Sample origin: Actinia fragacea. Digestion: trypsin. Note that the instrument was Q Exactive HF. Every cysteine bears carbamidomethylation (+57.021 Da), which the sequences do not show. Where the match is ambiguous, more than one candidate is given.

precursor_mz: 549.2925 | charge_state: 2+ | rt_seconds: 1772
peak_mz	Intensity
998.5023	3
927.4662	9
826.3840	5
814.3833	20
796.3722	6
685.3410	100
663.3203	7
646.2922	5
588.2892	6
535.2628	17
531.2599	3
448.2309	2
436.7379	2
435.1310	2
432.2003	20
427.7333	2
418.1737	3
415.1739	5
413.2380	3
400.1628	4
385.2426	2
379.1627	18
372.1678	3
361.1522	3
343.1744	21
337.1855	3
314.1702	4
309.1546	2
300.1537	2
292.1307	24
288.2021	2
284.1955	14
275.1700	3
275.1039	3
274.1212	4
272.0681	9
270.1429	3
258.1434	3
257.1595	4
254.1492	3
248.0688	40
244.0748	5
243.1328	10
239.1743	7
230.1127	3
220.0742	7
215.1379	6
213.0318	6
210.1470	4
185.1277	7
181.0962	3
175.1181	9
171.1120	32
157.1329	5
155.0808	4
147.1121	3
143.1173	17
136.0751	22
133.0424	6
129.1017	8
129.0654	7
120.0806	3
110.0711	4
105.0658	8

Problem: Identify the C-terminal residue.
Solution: Residue: arginine (R).

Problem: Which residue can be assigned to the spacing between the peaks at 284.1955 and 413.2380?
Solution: Difference 129.0425, in line with glutamate (E) (residue mass 129.0426).

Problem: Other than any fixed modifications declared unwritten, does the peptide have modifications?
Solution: None.

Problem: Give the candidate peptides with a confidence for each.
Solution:
1. VAIEPGVPCR (confident)

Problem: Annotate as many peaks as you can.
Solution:
imm C(cam): 133.0424
a2: 143.1173
int. PG: 155.0808
int. AI-CO: 157.1329
b2: 171.1120
y1: 175.1181
int. AI: 185.1277
int. IE-CO: 215.1379
int. IE: 243.1328
int. PGV: 254.1492
b3: 284.1955
int. AIE: 314.1702
y6^2: 343.1744
a4: 385.2426
b4: 413.2380
y3-NH3: 415.1739
y3: 432.2003
y5: 588.2892
y6: 685.3410
y7-H2O: 796.3722
y7: 814.3833
y8: 927.4662
y9: 998.5023

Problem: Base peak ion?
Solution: At m/z 685.3410: y6, corresponding to the last 6 residues (PGVPCR), charge 1+.

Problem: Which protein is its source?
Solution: Sorbitol dehydrogenase (LOC116290256, A0A6P8HKA1, Actinia tenebrosa), residues 89 to 98.

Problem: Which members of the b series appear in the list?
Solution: b2, b3 and b4.

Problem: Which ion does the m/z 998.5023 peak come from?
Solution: mz=998.5023; ion=y9; description=the last 9 residues (AIEPGVPCR), charge 1+